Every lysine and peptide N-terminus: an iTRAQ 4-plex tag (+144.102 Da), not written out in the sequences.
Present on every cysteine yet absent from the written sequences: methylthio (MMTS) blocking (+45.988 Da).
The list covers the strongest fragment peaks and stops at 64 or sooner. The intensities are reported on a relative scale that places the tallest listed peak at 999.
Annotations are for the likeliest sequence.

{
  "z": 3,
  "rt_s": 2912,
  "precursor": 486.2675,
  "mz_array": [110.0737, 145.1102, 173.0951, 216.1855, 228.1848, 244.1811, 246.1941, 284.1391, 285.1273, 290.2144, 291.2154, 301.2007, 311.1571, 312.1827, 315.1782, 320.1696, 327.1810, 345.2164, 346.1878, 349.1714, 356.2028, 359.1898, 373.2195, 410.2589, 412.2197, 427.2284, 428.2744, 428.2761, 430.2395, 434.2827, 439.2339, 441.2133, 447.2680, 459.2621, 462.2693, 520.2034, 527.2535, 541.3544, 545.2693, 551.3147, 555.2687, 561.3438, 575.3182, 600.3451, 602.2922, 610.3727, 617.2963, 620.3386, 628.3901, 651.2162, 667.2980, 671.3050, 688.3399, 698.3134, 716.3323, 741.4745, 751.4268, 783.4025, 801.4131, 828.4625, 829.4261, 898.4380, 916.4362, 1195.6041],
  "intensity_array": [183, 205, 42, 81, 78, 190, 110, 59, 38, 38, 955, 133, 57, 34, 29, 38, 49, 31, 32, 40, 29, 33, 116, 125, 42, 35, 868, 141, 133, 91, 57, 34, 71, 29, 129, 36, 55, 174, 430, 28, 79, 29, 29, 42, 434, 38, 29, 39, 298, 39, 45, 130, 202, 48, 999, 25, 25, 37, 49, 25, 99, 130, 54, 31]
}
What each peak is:
y1 +K	291.2154
y2 +H	428.2744
y3 +I	541.3544
y4 +S	628.3901
y5 +I	741.4745
b1 +V	244.1811
b2 +E	373.2195
b3 +G	430.2395
b4 +D	545.2693
b5 +G	602.2922
b6 +N	716.3323
b7 +I	829.4261
b8 +S	916.4362
y4-H2O	610.3727
y10-H2O	1195.6041
b4-H2O	527.2535
b6-H2O	698.3134
b8-H2O	898.4380
a1	216.1855
a6	688.3399
H immonium	110.0737
tag ion	145.1102
Best match: VEGDGNISIHK 99%
Mods: only the fixed ones
Molecular formula: C57[13C]6H105N17[15N]2O20
Intensity explained: 72%
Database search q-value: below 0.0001
From protein: CoB--CoM heterodisulfide reductase iron-sulfur subunit A family protein (DN052_09120, A0A2W1KMS7)
Position in protein: 69-79
Organism: Acidithiobacillus ferrooxidans

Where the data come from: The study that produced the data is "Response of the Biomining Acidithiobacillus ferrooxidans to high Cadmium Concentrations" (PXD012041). The analysed material came from Acidithiobacillus ferrooxidans ATCC 53993. Proteins were subjected to digestion with trypsin. Measurements were performed with TripleTOF 5600 as the instrument.